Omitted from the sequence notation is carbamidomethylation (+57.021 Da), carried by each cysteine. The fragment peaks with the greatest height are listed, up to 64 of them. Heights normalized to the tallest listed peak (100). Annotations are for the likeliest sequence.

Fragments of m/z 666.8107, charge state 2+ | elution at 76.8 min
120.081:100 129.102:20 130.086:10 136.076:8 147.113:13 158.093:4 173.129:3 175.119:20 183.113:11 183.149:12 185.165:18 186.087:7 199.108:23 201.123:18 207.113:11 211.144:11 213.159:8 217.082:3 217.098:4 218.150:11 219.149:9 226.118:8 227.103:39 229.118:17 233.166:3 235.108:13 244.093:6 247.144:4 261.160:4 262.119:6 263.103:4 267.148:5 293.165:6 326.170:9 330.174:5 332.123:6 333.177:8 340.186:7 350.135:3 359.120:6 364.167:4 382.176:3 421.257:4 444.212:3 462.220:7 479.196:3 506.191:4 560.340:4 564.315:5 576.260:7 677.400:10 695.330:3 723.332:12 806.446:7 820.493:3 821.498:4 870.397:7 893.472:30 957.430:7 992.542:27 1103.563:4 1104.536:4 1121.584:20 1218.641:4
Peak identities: y(1) +K at 147.113; y(2) +A at 218.150; y(3) +D at 333.177; y(4) +E at 462.220; y(5) +N at 576.260; y(6) +F at 723.332; y(7) +F at 870.397; y(8) +S at 957.430; b(2) +ID at 229.118; y(1)-H2O at 129.102; y(1)-NH3 at 130.086; y(4)-H2O at 444.212; a(2) at 201.123; DFS-H2O internal at 332.123; DFS internal at 350.135; NED internal at 359.120; FSF-H2O internal at 364.167; FSF internal at 382.176; FNED internal at 506.191; imm(F) at 120.081
Rank 1: IDFSFFNEDAK, very strong, 99%
Molecular formula: C62H85N13O20 | Calculated monoisotopic mass: 1331.6034 Da | Share of listed intensity explained: 40% | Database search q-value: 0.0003 | From protein: Galactoside ABC transporter, permease protein, putative (TDE_2215, Q73KK3) | Protein positions: 9-19 | Observed mass: 1331.607 Da | Order taken from the database: I1-D2

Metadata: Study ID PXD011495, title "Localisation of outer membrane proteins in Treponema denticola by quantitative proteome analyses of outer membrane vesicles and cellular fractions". The sample analysed here came from Treponema denticola ATCC 35405. Cleavage enzyme: trypsin. The instrument in this experiment was Q Exactive; ions were fragmented by HCD.